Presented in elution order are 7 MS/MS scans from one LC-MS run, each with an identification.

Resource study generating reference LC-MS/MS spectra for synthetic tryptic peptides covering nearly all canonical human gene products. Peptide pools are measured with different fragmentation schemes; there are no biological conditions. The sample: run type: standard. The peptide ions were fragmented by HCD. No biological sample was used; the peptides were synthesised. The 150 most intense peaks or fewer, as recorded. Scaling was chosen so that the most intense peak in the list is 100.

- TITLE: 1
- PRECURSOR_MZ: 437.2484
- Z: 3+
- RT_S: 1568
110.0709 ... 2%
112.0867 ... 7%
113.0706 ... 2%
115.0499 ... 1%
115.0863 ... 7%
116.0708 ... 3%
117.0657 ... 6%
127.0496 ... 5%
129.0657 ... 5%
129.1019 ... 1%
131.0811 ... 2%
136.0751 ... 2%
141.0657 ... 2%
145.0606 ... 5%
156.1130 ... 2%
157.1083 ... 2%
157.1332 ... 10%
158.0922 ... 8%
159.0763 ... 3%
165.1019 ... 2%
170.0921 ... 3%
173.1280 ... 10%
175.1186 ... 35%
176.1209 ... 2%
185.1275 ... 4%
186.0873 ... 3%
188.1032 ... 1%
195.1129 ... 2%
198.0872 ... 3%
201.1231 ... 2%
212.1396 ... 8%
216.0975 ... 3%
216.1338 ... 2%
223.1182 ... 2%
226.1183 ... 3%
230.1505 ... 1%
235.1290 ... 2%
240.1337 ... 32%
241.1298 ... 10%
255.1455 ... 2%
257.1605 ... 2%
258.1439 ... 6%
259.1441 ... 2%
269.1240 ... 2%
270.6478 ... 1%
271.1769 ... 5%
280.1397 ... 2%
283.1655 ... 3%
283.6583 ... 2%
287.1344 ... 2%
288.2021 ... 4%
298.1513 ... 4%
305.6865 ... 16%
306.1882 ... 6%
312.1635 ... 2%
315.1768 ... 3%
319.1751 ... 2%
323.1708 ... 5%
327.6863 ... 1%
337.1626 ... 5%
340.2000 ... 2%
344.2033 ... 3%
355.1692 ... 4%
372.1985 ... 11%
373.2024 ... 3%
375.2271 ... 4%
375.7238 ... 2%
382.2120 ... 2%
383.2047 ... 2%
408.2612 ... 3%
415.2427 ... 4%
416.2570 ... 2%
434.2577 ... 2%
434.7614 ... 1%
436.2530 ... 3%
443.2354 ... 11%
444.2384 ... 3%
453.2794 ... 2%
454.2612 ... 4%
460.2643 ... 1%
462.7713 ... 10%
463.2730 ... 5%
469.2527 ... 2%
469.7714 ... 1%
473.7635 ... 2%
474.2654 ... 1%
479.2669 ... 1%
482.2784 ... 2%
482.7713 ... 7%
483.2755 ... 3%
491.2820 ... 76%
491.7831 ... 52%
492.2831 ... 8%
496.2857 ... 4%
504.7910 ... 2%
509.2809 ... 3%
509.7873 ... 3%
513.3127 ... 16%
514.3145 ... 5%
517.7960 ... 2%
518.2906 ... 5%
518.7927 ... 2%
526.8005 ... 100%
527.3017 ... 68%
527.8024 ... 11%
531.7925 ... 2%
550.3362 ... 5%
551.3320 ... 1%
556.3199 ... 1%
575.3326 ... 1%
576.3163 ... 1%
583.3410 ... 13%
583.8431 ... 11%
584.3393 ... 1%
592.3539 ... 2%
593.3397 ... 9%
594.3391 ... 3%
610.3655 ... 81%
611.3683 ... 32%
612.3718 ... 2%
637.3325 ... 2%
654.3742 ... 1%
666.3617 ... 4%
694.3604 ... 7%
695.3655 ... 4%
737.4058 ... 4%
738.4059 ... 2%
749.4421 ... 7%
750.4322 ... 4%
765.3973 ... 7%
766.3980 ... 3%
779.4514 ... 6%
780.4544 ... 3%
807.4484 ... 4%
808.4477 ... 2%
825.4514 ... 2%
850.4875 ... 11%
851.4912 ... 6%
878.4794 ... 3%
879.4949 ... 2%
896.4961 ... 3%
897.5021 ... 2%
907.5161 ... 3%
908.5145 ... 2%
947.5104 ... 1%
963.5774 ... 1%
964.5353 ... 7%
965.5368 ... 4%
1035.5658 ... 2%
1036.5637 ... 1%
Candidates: {"GSLAGGTRPPQLR": "very strong, 99%"}
Elemental formula: C55H96N20O17 | Bonds covered: 10 of 12
Interpreted peaks:
112.09 Imm-R-NH3
115.05 int GG
117.07 a2+
127.05 b2-H2O+
129.07 int AG
131.08 int GT-CO
141.07 int GT-H2O
145.06 b2+
157.11 y1-H2O+
157.13 int LA-CO
158.09 y1-NH3+
159.08 int GT
173.13 int SL-CO
175.12 y1+
176.12 y1+ iso1
185.13 int LA
186.09 int AGG
195.11 int PP
198.09 int GGT-H2O
201.12 int SL
216.10 int GGT
226.12 int PQ
230.15 a3+
240.13 b3-H2O+
257.16 y4++
258.14 b3+
271.18 y2-NH3+
287.13 int AGGT
288.20 y2+
305.69 y5++
306.19 y5++ iso1
315.18 int GTR
323.17 int PPQ
372.20 int GGTR
373.20 int GGTR iso1
375.23 y6-NH3++
416.26 y3+
434.26 y7++
434.76 y7++ iso1
436.25 int PPQL
454.26 y8-NH3++
462.77 y8++
463.27 y8++ iso1
482.28 y9-H2O++
482.77 y9-NH3++
483.28 y9-NH3++ iso1
491.28 y9++
491.78 y9++ iso1
492.28 y9++ iso2
496.29 y4-NH3+
513.31 y4+
514.31 y4+ iso1
517.80 y10-H2O++
518.29 y10-NH3++
518.79 y10-NH3++ iso1
526.80 y10++
527.30 y10++ iso1
527.80 y10++ iso2
583.34 y11++
583.84 y11++ iso1
584.34 y11++ iso2
593.34 y5-NH3+
594.34 y5-NH3+ iso1
610.37 y5+
611.37 y5+ iso1
612.37 y5+ iso2
749.44 y6-NH3+
850.49 y7-NH3+
851.49 y7-NH3+ iso1
907.52 y8-NH3+
908.51 y8-NH3+ iso1
964.54 y9-NH3+
965.54 y9-NH3+ iso1
1035.57 y10-NH3+
1036.56 y10-NH3+ iso1

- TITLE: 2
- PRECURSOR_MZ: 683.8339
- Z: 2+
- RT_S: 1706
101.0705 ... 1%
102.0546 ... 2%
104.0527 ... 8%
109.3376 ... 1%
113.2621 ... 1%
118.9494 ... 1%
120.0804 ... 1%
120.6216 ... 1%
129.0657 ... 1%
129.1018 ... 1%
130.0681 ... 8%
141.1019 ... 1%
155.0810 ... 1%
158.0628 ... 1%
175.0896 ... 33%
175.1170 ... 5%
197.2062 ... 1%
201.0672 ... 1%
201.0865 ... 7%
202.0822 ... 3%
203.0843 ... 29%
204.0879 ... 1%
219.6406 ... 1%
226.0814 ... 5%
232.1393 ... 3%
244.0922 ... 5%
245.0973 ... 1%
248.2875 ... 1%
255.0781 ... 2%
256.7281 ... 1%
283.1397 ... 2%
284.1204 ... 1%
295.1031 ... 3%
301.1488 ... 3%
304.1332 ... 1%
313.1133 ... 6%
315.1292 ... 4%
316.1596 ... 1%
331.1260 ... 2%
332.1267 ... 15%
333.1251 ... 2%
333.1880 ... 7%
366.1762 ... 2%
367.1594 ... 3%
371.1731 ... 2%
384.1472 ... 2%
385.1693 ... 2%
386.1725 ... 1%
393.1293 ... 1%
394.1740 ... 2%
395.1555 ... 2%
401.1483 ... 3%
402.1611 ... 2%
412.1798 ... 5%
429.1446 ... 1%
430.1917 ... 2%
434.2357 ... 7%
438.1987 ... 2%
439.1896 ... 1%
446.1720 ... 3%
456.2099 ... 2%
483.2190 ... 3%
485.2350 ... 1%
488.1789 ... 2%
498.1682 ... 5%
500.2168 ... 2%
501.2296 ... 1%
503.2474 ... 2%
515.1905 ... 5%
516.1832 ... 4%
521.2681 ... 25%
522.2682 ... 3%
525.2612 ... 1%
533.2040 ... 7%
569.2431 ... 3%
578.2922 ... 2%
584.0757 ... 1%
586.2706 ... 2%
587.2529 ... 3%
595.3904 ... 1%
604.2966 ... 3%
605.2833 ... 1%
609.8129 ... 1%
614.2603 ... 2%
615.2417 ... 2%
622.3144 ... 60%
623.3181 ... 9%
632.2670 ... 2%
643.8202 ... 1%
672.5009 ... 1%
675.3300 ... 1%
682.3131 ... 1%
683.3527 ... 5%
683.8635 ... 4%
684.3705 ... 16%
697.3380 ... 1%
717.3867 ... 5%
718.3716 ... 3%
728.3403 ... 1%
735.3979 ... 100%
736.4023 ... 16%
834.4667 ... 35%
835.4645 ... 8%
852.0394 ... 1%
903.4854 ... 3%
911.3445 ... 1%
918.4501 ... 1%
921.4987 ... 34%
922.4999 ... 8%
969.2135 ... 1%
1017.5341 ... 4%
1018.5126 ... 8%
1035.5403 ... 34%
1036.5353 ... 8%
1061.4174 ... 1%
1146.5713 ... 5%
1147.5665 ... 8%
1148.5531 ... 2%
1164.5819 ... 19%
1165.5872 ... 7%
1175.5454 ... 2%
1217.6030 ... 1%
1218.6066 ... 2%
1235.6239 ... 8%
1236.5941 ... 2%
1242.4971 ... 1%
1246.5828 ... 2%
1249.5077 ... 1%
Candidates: {"MAENSVLTSTTGR": "very strong, 99%"}
Elemental formula: C54H95N17O22S | Bonds covered: 12 of 12
Interpreted peaks:
102.05 Imm-E
104.05 Imm-M
175.09 a2+
175.12 y1+
201.09 int AE
202.08 int NS
203.08 b2+
204.09 b2+ iso1
226.08 int EN-H2O
232.14 y2+
244.09 int EN
245.10 int EN iso1
283.14 int NSV-H2O
301.15 int NSV
304.13 a3+
313.11 int ENS-H2O
315.13 int AEN
316.16 y3-NH3+
331.13 int ENS
332.13 b3+
333.19 y3+
402.16 int AENS
429.14 b4-NH3+
430.19 int ENSV
434.24 y4+
446.17 b4+
515.19 b5-H2O+
521.27 y5+
522.27 y5+ iso1
533.20 b5+
605.28 y6-NH3+
614.26 b6-H2O+
615.24 b6-NH3+
622.31 y6+
623.32 y6+ iso1
632.27 b6+
717.39 y7-H2O+
718.37 y7-NH3+
735.40 y7+
736.40 y7+ iso1
834.47 y8+
835.46 y8+ iso1
903.49 y9-H2O+
921.50 y9+
922.50 y9+ iso1
1017.53 y10-H2O+
1018.51 y10-NH3+
1035.54 y10+
1036.54 y10+ iso1
1146.57 y11-H2O+
1147.57 y11-NH3+
1164.58 y11+
1165.59 y11+ iso1
1217.60 y12-H2O+
1235.62 y12+

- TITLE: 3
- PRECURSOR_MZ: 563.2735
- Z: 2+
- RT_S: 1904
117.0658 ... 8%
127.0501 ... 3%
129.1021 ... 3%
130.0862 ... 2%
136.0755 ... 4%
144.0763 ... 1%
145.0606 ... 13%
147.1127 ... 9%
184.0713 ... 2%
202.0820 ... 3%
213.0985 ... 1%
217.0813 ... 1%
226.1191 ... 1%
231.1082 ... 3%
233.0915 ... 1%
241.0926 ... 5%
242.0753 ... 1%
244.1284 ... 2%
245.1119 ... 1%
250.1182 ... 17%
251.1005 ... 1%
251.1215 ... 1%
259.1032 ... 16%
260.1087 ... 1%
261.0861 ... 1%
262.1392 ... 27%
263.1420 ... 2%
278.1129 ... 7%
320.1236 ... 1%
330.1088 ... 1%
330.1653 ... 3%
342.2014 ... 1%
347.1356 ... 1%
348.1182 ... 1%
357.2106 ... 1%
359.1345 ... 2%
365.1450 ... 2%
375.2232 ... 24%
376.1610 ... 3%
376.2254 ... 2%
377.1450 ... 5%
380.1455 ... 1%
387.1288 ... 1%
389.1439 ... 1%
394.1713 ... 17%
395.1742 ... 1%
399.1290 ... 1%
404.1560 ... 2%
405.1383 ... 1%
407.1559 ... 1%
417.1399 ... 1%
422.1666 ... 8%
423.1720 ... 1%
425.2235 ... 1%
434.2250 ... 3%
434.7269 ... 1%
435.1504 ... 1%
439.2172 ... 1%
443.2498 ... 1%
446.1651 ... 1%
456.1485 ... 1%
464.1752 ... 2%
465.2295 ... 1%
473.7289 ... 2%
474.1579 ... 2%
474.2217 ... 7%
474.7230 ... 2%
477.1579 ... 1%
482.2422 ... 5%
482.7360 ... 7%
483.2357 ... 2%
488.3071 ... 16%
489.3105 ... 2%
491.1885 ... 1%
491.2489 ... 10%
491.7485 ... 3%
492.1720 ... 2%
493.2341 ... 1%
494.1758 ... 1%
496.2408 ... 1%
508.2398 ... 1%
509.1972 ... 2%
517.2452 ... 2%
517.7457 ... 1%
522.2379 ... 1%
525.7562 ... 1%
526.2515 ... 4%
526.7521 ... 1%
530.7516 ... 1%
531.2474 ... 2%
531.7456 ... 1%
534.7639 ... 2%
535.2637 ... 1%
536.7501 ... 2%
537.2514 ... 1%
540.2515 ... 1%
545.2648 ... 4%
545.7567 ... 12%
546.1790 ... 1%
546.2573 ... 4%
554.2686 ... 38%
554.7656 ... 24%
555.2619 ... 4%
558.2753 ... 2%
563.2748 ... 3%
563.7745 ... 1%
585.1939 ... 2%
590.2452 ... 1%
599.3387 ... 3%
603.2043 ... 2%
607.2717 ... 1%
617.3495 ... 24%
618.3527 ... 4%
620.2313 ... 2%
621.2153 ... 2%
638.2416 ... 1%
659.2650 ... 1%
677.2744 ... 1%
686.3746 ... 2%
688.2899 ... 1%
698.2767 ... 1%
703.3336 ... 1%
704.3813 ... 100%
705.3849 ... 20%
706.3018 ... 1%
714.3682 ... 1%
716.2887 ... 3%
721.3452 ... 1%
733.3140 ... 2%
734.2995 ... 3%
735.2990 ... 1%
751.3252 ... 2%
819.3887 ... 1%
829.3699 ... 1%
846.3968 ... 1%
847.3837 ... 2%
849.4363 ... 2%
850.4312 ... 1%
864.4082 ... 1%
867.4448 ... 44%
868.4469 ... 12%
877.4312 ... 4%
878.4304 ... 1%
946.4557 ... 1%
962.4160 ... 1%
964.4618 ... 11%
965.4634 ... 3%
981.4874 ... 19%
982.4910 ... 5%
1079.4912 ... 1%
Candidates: {"GSNYSEILDK": "very strong, 99%"}
Elemental formula: C48H76N12O19 | Bonds covered: 9 of 9
Interpreted peaks:
117.07 a2+
127.05 b2-H2O+
129.10 y1-H2O+
130.09 y1-NH3+
136.08 Imm-Y
145.06 b2+
147.11 y1+
184.07 int SN-H2O
202.08 int SN
217.08 int SE
231.11 a3+
233.09 int YS-H2O
241.09 b3-H2O+
242.08 b3-NH3+
244.13 y2-H2O+
245.11 y2-NH3+
250.12 int NY-CO
251.10 int YS
251.12 int NY-CO iso1
259.10 b3+
260.11 b3+ iso1
262.14 y2+
263.14 y2+ iso1
278.11 int NY
330.17 int SEI
342.20 int ILD
347.14 int SNY-H2O
357.21 y3-H2O+
365.15 int SNY
375.22 y3+
376.23 y3+ iso1
380.15 int YSE
394.17 a4+
395.17 a4+ iso1
404.16 b4-H2O+
405.14 b4-NH3+
422.17 b4+
423.17 b4+ iso1
425.22 y7-H2O++
434.23 y7++
434.73 y7++ iso1
443.25 int SEIL
482.24 y8-H2O++
482.74 y8-NH3++
483.24 y8-NH3++ iso1
488.31 y4+
489.31 y4+ iso1
491.19 b5-H2O+
491.25 y8++
491.75 y8++ iso1
492.17 b5-NH3+
509.20 b5+
525.76 y9-H2O++
526.25 y9-NH3++
526.75 y9-NH3++ iso1
534.76 y9++
535.26 y9++ iso1
554.27 prec-H2O++
554.77 prec-H2O++ iso1
555.26 prec-H2O++ iso2
563.27 prec++
563.77 prec++ iso1
599.34 y5-H2O+
617.35 y5+
618.35 y5+ iso1
620.23 b6-H2O+
621.22 b6-NH3+
638.24 b6+
686.37 y6-H2O+
704.38 y6+
705.38 y6+ iso1
733.31 b7-H2O+
734.30 b7-NH3+
735.30 b7-NH3+ iso1
751.33 b7+
846.40 b8-H2O+
847.38 b8-NH3+
849.44 y7-H2O+
864.41 b8+
867.44 y7+
868.45 y7+ iso1
962.42 b9-NH3+
964.46 y8-NH3+
965.46 y8-NH3+ iso1
981.49 y8+
982.49 y8+ iso1

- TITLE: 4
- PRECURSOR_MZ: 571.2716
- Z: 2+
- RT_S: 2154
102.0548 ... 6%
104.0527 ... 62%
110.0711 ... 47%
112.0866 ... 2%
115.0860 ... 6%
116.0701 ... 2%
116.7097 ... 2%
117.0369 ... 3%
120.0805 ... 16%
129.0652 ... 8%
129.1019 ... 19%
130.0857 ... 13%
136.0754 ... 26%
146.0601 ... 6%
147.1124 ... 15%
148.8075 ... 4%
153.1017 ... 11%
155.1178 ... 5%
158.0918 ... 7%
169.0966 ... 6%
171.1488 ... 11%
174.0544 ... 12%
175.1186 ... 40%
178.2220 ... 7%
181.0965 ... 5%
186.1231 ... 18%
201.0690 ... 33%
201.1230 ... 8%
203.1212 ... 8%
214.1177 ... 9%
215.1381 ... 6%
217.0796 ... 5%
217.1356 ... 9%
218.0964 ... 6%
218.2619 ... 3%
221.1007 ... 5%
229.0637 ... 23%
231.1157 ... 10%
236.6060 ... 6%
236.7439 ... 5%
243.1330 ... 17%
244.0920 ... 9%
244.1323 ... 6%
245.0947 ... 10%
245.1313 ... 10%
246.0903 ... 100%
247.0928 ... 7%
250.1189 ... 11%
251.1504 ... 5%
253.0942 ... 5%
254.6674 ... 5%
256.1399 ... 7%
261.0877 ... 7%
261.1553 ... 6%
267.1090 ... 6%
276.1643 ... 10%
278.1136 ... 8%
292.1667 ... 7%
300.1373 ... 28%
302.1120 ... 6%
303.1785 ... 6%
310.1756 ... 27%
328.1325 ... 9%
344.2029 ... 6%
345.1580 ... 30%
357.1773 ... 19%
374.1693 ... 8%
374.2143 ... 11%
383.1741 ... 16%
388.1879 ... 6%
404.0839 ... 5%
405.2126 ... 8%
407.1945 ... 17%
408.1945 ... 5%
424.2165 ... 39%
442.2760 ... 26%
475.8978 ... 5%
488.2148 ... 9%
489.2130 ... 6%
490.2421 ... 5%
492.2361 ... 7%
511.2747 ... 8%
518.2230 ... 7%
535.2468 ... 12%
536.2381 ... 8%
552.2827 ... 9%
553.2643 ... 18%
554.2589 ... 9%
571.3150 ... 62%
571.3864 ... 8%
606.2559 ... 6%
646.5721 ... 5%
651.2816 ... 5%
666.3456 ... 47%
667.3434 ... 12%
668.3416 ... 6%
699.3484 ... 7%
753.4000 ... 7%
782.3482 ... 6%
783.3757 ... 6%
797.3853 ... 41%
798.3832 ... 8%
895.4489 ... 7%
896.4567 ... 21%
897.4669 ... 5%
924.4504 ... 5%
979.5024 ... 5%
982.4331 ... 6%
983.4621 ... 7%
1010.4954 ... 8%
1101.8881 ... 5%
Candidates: {"MNVMLENYK": "very strong, 99%"}
Elemental formula: C49H80N12O15S2 | Bonds covered: 8 of 8
Interpreted peaks:
102.05 Imm-E
104.05 Imm-M
129.10 y1-H2O+
130.09 y1-NH3+
136.08 Imm-Y
147.11 y1+
186.12 int NV-CO
203.12 int VM-CO
214.12 int NV
215.14 int LE-CO
217.14 int ML-CO
218.10 a2+
229.06 b2-NH3+
231.12 int VM
243.13 int LE
244.09 int EN
245.13 int ML
246.09 b2+
247.09 b2+ iso1
250.12 int NY-CO
278.11 int NY
292.17 y2-H2O+
310.18 y2+
328.13 b3-NH3+
345.16 b3+
357.18 int LEN
407.19 y3-NH3+
408.19 y3-NH3+ iso1
424.22 y3+
488.21 int MLEN
535.25 y4-H2O+
536.24 y4-NH3+
553.26 y4+
666.35 y5+
667.34 y5+ iso1
668.34 y5+ iso2
797.39 y6+
798.38 y6+ iso1
896.46 y7+
897.47 y7+ iso1
1010.50 y8+

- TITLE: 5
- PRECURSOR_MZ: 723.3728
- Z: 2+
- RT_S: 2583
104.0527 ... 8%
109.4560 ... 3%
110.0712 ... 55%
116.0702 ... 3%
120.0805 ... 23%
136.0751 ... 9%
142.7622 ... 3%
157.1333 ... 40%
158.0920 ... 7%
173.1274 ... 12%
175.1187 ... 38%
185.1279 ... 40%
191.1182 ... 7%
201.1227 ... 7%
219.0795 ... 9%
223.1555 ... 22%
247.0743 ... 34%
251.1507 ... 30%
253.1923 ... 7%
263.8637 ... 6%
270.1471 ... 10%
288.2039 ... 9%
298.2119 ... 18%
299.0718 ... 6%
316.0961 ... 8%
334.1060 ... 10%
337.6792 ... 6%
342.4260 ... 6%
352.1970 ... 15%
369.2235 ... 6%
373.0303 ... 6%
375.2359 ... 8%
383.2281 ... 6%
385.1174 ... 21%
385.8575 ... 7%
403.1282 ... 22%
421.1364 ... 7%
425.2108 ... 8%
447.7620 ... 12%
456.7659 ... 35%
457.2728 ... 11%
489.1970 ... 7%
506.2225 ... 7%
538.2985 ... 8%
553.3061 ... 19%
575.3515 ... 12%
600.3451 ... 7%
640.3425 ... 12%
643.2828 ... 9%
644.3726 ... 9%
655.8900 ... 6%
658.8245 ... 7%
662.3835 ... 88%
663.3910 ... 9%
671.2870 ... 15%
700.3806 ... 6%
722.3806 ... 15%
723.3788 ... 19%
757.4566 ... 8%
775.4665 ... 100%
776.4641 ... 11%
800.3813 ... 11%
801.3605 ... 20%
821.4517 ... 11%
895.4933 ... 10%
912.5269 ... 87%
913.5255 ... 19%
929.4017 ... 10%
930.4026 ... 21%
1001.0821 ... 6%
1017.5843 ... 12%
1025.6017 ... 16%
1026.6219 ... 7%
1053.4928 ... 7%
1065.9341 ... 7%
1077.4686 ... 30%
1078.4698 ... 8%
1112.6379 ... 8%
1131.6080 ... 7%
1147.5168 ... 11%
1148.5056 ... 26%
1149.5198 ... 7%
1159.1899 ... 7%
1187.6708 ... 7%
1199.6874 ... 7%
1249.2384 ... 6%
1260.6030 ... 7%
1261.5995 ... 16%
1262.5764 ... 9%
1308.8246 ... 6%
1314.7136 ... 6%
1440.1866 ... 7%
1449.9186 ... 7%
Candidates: {"MDSSIHLSSLISR": "very strong, 99%"}
Elemental formula: C60H104N18O21S | Bonds covered: 10 of 12
Interpreted peaks:
104.05 Imm-M
110.07 Imm-H
158.09 y1-NH3+
173.13 int SI-CO
175.12 y1+
201.12 int SI
219.08 a2+
223.16 int IH-CO
247.07 b2+
251.15 int IH
316.10 b3-H2O+
334.11 b3+
375.24 y3+
403.13 b4-H2O+
421.14 b4+
425.21 int SSIH
447.76 y8-H2O++
456.77 y8++
575.35 y5+
600.35 y11++
643.28 a6+
644.37 y6-H2O+
662.38 y6+
663.39 y6+ iso1
671.29 b6+
723.38 prec++
757.46 y7-H2O+
775.47 y7+
776.46 y7+ iso1
895.49 y8-NH3+
912.53 y8+
913.53 y8+ iso1
1025.60 y9+
1053.49 b10-H2O+
1112.64 y10+
1199.69 y11+
1314.71 y12+

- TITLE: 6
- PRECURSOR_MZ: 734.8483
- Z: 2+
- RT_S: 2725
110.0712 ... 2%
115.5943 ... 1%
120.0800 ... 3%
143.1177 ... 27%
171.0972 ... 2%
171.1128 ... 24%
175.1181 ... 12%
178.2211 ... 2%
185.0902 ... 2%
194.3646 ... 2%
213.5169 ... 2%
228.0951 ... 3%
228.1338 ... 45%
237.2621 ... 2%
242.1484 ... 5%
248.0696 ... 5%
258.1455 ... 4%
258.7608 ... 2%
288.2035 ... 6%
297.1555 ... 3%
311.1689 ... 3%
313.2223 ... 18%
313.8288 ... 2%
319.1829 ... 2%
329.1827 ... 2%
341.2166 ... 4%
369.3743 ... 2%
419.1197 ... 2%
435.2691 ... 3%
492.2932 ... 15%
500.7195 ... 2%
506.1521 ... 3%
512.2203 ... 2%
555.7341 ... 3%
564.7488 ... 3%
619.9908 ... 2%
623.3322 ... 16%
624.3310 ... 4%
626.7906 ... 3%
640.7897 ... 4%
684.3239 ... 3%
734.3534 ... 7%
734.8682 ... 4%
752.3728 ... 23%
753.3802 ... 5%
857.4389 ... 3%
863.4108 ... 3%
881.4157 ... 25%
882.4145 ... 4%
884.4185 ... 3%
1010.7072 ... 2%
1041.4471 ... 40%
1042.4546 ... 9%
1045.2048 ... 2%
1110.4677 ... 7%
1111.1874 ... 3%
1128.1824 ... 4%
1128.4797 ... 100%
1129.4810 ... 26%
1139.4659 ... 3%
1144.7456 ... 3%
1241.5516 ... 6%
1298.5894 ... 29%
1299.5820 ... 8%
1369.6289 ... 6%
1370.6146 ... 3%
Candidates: {"VAGLSC(+57.02)EEMGFLR": "very strong, 99%"}
Elemental formula: C62H101N17O20S2 | Bonds covered: 12 of 12
Interpreted peaks:
120.08 Imm-F
143.12 a2+
171.11 b2+
175.12 y1+
228.13 b3+
242.15 int AGL
248.07 int SC(+57.02)
258.15 int GLS
288.20 y2+
313.22 a4+
329.18 int AGLS
341.22 b4+
419.12 int C(+57.02)EE
435.27 y3+
492.29 y4+
506.15 int SC(+57.02)EE
512.22 y8-H2O++
555.73 y9-H2O++
564.75 y9++
623.33 y5+
624.33 y5+ iso1
640.79 y11-H2O++
752.37 y6+
753.38 y6+ iso1
863.41 y7-H2O+
881.42 y7+
882.41 y7+ iso1
1041.45 y8+
1042.45 y8+ iso1
1110.47 y9-H2O+
1128.48 y9+
1129.48 y9+ iso1
1241.55 y10+
1298.59 y11+
1299.58 y11+ iso1
1369.63 y12+

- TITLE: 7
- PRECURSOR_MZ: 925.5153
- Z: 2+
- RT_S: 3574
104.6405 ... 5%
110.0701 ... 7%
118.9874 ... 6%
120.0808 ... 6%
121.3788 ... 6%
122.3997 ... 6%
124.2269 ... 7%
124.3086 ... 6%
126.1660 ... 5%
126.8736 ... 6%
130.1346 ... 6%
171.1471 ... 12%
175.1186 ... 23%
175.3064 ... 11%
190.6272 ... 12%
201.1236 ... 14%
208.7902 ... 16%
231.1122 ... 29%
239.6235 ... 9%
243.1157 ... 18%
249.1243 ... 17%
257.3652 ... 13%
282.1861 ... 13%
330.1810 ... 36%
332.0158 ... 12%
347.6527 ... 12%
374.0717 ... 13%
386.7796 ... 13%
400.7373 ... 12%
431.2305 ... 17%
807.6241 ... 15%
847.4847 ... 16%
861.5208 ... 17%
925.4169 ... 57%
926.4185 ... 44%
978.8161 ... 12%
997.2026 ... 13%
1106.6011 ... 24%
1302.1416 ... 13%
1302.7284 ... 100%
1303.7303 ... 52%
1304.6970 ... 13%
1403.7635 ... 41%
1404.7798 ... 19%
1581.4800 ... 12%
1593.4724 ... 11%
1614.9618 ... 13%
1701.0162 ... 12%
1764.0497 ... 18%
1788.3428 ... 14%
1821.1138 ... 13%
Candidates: {"FTVVTPVMNPLIYSLR": "strong, 90%"}
Elemental formula: C87H140N20O22S | Bonds covered: 6 of 15
Interpreted peaks:
120.08 Imm-F
175.12 y1+
201.12 int TV
231.11 b2-H2O+
249.12 b2+
330.18 b3-H2O+
861.52 y7+
1106.60 y9+
1302.73 y11+
1303.73 y11+ iso1
1403.76 y12+